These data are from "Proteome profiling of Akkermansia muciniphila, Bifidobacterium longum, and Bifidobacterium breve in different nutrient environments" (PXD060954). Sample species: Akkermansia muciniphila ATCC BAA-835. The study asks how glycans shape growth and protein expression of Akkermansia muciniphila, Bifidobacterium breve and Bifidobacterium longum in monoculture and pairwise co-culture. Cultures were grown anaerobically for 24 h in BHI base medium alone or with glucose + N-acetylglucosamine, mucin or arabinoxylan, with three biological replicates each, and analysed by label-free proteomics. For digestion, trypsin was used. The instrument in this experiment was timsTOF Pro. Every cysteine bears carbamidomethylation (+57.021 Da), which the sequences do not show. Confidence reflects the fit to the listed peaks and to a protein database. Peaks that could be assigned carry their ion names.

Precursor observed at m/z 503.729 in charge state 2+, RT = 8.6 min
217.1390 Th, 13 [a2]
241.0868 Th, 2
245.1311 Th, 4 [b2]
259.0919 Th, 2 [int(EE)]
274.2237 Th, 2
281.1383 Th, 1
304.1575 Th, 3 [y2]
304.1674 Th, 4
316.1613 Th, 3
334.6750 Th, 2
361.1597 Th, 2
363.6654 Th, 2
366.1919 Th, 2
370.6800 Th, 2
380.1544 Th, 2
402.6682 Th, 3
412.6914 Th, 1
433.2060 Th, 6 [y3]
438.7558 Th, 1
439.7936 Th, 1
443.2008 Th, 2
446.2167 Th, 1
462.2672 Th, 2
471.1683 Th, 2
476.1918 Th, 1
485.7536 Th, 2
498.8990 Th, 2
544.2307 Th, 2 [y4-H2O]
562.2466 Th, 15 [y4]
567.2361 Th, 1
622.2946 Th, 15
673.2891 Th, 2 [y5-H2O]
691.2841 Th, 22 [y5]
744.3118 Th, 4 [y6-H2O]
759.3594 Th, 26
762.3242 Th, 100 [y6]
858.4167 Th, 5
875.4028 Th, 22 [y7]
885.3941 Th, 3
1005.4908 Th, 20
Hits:
1. MLAEEEER	confident
Elemental formula: C40H67N11O17S; Cleavages seen: 6 of 7; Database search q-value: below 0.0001; From protein: HlyD family efflux transporter periplasmic adaptor subunit (Amuc_0694, B2UPZ6); Location: 137-144; Organism: Akkermansia muciniphila
Probable second peptide in the scan: FVHCSLSR (2+), giving y4 462.27, y5 622.29, y6 759.36, y7 858.42